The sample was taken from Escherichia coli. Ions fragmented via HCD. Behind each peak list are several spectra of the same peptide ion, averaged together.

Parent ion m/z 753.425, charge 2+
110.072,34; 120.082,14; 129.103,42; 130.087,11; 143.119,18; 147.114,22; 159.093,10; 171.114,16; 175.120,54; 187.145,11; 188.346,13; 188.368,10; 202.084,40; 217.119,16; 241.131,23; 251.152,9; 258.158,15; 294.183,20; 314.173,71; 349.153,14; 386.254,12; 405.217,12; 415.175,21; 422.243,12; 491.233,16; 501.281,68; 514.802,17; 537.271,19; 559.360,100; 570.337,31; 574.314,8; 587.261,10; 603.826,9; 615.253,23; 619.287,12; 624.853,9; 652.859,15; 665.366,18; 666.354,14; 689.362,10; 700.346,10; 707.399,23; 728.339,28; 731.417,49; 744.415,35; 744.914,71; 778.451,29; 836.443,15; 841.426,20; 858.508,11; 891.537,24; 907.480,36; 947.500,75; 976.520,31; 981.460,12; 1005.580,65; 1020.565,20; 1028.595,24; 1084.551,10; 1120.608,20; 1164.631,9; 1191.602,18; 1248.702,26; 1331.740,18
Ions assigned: 175.120 = y1 +R | 559.360 = y5 | 858.508 = y8 +IAD | 1005.580 = y9 +F | 1120.608 = y10 +D | 1248.702 = y11 +K | 624.853 = y11^2 | 258.158 = b2 +TR | 386.254 = b3 +K | 501.281 = b4 +D | 947.500 = b8 | 1331.740 = b12 | 241.131 = b2-NH3 | 744.914 = parent-NH3^2 | 120.082 = imm F
Possible sequences:
* TRKDFIADAILSR	99%
Modifications: none; Elemental formula: C66H112N20O20; Share of listed intensity explained: 37%; Protein match: UDP-glucose 6-dehydrogenase (ugd, P76373); Residues: 282-294; Residues the ladder does not order: T1-R2, I6-D8, A9-S12